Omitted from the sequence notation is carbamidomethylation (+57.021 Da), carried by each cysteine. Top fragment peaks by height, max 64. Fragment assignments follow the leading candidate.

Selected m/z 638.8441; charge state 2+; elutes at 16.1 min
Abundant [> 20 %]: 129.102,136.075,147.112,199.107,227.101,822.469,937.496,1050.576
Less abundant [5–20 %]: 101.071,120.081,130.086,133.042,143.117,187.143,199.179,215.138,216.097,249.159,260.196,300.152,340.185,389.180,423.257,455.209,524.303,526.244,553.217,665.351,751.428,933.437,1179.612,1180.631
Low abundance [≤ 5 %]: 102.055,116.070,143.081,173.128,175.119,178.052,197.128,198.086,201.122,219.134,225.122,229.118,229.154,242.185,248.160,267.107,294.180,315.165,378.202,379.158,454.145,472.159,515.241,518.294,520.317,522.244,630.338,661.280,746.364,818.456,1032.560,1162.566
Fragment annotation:
102.055	Imm-E
129.102	y(1)-H2O+
130.086	y(1)-NH3+
136.075	Imm-Y
147.112	y(1)+
198.086	internal NT-H2O
199.107	a(2)+
201.122	internal LD-CO
216.097	internal NT
227.101	b(2)+
229.118	internal LD
242.185	y(2)-H2O+
260.196	y(2)+
300.152	internal LDA
340.185	b(3)+
378.202	internal TYL
379.158	internal NTY
423.257	y(3)+
455.209	b(4)+
524.303	y(4)+
526.244	b(5)+
630.338	parent-NH3++
751.428	y(6)+
822.469	y(7)+
937.496	y(8)+
1032.560	y(9)-H2O+
1050.576	y(9)+
1179.612	y(10)+
ID: PELDALNTYLK
Confidence: almost certain, 99%
Molecular formula: C58H93N13O19
Calculated mass: 1275.6711 Da
Precursor error: +2.0 ppm
Explained intensity: 75%
Bond coverage: 9 of 10
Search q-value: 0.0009
Source protein: Large ribosomal subunit protein uL10 (rplp0, P22685)
Observed mass: 1275.674 Da

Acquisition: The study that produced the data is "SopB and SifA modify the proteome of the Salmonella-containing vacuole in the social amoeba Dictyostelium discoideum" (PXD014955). Species listed for the study: Dictyostelium discoideum and Salmonella enterica subsp. enterica serovar Typhimurium str. 14028S. Proteolysis: trypsin. Setup: Q Exactive, HCD.